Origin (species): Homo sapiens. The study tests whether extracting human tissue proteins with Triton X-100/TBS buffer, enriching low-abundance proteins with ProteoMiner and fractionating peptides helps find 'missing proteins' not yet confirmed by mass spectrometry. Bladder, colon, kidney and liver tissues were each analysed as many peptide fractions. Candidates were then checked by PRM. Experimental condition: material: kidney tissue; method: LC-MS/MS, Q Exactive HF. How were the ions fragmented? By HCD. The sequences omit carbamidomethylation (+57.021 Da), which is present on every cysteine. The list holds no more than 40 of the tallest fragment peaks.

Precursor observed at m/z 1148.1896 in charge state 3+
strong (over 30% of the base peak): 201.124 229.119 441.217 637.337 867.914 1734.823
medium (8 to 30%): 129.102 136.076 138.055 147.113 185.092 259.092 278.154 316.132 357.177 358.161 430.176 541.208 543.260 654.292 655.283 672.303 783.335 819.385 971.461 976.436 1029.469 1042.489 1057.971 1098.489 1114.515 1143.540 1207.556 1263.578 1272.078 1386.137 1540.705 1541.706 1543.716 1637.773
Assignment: VEEPSMNLEWLYGCPPPYHTFEEPVYMK
Probability: 0.99
Modifications: only the fixed ones | Explained intensity: 85% | Bond coverage: 16 of 27 | Protein match: Cytochrome c oxidase subunit 1 (MT-CO1, P00395) | Species: Homo sapiens | Residues the ladder does not order: V1-E2, P4-L8, G13-C14, P17-H19, F21-E23, P24-V25
Assignments: 129.102 [y1-H2O], 136.076 [Imm-Y], 147.113 [y1], 185.092 [internal PS], 201.124 [a2], 229.119 [b2], 259.092 [internal EE], 278.154 [y2], 316.132 [internal EW], 357.177 [internal NLE], 358.161 [b3], 430.176 [internal PSMN], 441.217 [y3], 543.260 [internal NLEW], 637.337 [y5], 655.283 [b6-H2O], 672.303 [internal PSMNLE], 819.385 [y13²⁺], 867.914 [y14²⁺], 976.436 [y16²⁺], 1042.489 [y8], 1057.971 [y17²⁺], 1114.515 [y18²⁺], 1143.540 [y9], 1207.556 [y19²⁺], 1263.578 [y10-NH3], 1272.078 [y20²⁺], 1540.705 [y12], 1541.706 [y12 isotope], 1637.773 [y13], 1734.823 [y14]